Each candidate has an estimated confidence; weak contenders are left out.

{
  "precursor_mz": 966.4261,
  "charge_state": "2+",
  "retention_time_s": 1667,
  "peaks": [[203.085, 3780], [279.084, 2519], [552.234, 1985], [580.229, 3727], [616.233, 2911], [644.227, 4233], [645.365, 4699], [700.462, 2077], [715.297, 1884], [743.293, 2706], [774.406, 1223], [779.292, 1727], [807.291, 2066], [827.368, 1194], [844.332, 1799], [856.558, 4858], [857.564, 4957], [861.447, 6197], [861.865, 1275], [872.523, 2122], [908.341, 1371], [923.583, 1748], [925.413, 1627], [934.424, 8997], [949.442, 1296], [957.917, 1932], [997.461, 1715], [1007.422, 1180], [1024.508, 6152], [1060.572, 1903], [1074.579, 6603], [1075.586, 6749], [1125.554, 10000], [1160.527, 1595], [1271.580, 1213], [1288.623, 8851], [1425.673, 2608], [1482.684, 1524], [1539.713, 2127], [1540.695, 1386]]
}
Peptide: M(ox)MNGGHYTYSENRVEK - 55%; MM(ox)NGGHYTYSENRVEK - 40%
The fragments leave the site open.
Protein match: Parkinson disease protein 7 (PARK7, Q99497) | Protein positions: 133-148 | Protein's organism: Homo sapiens | Measured neutral mass: 1930.838 Da
Fragment matches (top candidate): y5 at 645.365, y6 at 774.406, y7 at 861.447, y8 at 1024.508, y9 at 1125.554, y10 at 1288.623, y11 at 1425.673, y12 at 1482.684, y13 at 1539.713, b2 at 279.084, b6 at 644.227, b7 at 807.291, b8 at 908.341, y10-NH3 at 1271.580, b6-CH4SO at 580.229, b7-CH4SO at 743.293, a6 at 616.233, a7 at 779.292, prec-CH4SO 2+ at 934.424, prec-NH3 2+ at 957.917

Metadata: The sample was taken from Homo sapiens. Protease used: trypsin. The peptide ions were fragmented by HCD.